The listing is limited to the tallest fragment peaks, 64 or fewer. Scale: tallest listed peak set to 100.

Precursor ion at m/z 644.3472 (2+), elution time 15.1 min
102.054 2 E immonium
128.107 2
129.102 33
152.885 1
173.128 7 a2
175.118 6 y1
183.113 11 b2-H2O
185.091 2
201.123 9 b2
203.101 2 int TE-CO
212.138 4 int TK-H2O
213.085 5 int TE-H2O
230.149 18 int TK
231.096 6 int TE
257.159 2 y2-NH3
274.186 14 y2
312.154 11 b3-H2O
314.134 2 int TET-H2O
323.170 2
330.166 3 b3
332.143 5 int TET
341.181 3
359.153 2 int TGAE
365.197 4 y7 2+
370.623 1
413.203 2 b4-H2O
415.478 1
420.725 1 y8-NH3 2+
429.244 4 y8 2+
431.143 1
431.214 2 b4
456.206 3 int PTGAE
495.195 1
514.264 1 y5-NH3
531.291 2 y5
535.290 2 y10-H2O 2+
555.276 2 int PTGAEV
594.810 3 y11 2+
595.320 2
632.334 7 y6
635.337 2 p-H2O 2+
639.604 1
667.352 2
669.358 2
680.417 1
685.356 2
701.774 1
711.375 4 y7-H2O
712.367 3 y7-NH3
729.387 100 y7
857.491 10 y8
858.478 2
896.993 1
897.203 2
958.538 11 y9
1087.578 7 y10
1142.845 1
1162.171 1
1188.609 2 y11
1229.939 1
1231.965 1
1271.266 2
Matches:
1. VTETKPTGAEVR, probability 0.99
Mods: none
Elemental formula: C54H94N16O20
Mass error: -2.5 ppm
Observed mass: 1286.680 Da

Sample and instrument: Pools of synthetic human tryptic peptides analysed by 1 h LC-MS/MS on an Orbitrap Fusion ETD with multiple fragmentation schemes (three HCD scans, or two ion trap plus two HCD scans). Recorded for this sample: run type: standard. Precursor fragmentation: HCD. Source: synthetic peptides.